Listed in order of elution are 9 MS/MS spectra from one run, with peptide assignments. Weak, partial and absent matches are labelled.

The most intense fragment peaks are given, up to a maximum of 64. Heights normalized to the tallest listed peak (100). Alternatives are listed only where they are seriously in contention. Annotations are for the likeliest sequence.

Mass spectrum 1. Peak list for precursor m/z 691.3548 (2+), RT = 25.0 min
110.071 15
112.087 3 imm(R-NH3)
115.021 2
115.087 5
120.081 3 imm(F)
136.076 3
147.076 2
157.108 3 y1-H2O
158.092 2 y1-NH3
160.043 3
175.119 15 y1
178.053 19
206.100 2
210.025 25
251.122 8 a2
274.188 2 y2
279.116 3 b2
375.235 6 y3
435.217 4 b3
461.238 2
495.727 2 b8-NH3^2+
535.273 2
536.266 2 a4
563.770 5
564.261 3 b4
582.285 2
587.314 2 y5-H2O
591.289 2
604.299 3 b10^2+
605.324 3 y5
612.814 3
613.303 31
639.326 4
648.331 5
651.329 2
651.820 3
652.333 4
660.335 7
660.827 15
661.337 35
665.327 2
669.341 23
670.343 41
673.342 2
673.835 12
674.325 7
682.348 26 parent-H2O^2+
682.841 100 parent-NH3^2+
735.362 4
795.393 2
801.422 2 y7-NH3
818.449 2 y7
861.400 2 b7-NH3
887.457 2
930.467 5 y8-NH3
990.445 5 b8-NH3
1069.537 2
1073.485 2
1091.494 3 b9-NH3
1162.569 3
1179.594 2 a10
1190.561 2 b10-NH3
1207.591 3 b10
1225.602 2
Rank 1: MFREGRTETVR (confidence 0.99)
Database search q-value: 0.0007; Stretches of unproven order: M1-F2, G5-R6, T7-E8

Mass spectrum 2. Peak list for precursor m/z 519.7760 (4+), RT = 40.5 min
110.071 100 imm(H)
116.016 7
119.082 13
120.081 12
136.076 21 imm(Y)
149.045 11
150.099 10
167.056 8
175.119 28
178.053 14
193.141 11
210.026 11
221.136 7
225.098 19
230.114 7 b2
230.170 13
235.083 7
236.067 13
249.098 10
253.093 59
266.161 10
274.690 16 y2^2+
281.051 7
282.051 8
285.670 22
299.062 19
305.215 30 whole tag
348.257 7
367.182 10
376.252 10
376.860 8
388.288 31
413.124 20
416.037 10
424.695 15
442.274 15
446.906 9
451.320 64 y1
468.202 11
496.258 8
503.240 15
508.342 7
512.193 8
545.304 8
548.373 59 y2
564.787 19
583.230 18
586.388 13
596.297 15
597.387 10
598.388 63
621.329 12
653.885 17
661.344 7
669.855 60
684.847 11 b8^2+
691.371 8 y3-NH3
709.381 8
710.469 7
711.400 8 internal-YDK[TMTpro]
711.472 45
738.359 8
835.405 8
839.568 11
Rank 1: TQQHYYDK[TMTpro]C[Carbamidomethyl]PK[TMTpro] (confidence 0.35)

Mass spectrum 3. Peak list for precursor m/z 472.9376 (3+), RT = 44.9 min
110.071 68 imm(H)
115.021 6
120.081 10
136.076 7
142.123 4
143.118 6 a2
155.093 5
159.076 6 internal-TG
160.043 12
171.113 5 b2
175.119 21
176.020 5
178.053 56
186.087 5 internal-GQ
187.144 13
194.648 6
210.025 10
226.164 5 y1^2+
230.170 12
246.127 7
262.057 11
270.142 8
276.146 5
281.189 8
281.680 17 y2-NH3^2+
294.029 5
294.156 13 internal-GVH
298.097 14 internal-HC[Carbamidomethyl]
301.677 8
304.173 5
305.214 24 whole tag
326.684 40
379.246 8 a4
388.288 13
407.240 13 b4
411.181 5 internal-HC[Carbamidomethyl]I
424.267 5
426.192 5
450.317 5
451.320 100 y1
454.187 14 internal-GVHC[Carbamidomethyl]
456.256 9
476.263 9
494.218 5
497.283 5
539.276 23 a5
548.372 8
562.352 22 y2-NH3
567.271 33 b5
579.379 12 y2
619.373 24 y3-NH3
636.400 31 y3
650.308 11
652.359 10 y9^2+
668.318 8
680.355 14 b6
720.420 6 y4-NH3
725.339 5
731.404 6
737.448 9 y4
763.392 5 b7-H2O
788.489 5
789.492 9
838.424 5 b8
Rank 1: LGVHC[Carbamidomethyl]ITGQK[TMTpro] (confidence 0.99)
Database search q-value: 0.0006; Stretches of unproven order: V3-H4

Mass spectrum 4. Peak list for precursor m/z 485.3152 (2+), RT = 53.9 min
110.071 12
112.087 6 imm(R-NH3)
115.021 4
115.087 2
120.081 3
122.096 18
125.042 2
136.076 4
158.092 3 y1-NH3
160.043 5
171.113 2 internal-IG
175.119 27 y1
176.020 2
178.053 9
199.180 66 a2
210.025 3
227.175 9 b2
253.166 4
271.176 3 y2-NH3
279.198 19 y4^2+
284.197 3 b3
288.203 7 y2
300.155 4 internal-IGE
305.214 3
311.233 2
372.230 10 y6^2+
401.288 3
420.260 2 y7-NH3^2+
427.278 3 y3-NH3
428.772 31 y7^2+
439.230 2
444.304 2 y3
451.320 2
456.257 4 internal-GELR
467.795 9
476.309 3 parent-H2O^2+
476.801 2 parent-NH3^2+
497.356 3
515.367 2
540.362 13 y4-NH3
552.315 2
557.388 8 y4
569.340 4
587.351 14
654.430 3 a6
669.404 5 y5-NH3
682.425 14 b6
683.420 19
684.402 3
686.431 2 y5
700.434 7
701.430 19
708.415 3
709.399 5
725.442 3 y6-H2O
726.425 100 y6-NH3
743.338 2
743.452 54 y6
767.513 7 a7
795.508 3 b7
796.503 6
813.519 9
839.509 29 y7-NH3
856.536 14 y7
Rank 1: LIGELRLR (confidence 0.99)
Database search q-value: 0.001; Stretches of unproven order: none

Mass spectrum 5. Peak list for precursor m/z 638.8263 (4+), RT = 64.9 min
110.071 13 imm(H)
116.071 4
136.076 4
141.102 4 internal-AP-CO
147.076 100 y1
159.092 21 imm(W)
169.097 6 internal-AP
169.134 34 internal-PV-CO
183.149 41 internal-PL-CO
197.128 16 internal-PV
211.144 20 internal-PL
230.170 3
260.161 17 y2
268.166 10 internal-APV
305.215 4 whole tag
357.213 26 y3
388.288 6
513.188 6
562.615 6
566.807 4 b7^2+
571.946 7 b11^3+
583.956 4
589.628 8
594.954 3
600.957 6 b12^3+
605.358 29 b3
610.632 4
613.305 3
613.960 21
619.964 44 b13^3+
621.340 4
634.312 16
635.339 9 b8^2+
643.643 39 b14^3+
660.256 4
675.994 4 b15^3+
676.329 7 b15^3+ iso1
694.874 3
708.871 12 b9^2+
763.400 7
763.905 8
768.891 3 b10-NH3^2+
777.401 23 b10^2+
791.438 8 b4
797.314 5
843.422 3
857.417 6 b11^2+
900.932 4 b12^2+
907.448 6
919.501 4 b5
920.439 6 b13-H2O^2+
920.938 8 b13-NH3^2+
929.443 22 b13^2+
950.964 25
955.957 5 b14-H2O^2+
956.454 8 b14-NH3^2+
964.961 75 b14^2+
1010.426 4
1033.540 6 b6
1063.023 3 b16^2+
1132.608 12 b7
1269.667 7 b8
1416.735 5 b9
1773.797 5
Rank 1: DGK[TMTpro]WQNVHFHC[Carbamidomethyl]SGAPVAPLQ (confidence 0.99)
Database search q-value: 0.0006; Stretches of unproven order: D1-K3

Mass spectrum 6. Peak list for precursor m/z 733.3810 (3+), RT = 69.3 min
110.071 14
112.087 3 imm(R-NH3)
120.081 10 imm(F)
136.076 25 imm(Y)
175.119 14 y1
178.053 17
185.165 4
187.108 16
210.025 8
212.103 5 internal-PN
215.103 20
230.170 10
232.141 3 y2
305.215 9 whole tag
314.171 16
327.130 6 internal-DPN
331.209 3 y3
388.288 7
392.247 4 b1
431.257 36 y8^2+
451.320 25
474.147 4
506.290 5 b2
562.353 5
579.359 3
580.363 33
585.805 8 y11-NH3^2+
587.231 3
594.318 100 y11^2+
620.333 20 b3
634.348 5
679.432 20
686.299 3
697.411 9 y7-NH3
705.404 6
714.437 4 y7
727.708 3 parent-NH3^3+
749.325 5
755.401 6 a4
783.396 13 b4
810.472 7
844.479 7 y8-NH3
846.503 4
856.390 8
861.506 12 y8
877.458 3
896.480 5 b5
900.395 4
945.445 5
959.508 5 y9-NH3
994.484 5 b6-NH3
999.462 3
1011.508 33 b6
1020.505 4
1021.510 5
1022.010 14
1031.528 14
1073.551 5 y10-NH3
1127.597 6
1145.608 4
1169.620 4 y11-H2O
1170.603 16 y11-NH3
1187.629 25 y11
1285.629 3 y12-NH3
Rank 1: [TMTpro]-SNNYLDPNDFGAVRVGR (confidence 0.99)
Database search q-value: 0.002; Stretches of unproven order: P7-D9, G11-R14

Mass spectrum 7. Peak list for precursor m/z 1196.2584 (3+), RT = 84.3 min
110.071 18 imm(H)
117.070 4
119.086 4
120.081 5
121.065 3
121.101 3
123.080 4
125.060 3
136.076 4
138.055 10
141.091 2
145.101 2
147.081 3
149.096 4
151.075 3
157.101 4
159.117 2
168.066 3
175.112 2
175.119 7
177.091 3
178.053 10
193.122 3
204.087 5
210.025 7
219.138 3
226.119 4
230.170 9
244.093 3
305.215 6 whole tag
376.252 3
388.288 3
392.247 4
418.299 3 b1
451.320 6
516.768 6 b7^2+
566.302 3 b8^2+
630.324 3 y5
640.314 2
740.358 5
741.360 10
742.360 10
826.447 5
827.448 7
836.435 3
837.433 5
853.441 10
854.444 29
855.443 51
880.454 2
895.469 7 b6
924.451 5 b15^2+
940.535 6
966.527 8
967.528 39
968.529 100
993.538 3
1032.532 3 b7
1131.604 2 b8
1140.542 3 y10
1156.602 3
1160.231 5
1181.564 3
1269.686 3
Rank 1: [TMTpro]-IESSSSHVSEGQSLDLNC[Carbamidomethyl]LVSGQTHPQISW (confidence 0.60)

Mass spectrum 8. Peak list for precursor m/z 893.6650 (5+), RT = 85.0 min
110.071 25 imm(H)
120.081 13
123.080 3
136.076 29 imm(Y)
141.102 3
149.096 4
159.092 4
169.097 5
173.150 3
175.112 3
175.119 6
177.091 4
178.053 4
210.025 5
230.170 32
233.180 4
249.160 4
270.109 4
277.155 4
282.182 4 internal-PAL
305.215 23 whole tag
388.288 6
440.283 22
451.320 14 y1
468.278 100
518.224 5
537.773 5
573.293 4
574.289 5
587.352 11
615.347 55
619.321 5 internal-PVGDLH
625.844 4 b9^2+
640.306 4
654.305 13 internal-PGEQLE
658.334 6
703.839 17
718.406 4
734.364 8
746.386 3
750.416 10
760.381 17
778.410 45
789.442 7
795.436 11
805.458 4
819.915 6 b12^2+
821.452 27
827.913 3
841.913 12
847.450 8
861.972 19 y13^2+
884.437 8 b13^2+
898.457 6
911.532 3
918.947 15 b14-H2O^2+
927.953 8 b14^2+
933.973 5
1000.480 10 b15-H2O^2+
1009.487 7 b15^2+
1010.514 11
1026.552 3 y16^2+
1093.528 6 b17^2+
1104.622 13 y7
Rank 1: [TMTpro]-THVTLHGAELC[Carbamidomethyl]DESYPALLTDIPVGDLHPGEQLEK[TMTpro] via the M+1 peak (confidence 0.90)
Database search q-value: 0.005; Stretches of unproven order: T1-E9, L10-D12, P16-A17, T20-I22, P23-H28, P29-E34

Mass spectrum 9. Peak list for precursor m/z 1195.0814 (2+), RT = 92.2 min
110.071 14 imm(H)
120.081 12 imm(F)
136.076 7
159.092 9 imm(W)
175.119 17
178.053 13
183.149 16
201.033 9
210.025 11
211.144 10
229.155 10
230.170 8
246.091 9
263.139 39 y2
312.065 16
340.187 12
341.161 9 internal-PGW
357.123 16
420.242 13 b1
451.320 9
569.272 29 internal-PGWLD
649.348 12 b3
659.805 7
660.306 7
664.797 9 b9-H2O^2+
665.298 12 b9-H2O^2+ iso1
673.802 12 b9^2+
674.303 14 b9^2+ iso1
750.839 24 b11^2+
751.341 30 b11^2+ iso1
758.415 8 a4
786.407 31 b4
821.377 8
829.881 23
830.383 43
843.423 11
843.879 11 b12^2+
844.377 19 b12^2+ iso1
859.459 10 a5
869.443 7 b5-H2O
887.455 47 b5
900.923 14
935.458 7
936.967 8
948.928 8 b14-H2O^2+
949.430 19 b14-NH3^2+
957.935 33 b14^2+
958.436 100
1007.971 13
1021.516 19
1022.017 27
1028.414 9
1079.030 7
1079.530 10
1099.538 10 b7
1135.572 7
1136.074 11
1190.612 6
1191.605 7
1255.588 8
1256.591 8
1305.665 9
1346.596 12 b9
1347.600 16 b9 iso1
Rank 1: [TMTpro]-DQTHTPDSC[Carbamidomethyl]PGWLDVLPF (confidence 0.99)
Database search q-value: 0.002; Stretches of unproven order: Q2-T3, P6-D7, S8-C9, P10-G11, L13-D14, V15-L16, P17-F18

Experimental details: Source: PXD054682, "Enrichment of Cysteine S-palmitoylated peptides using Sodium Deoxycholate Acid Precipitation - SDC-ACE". Species in the dataset: Acyrthosiphon pisum and Mus musculus. The protease here was trypsin. Fragment ions were generated by HCD.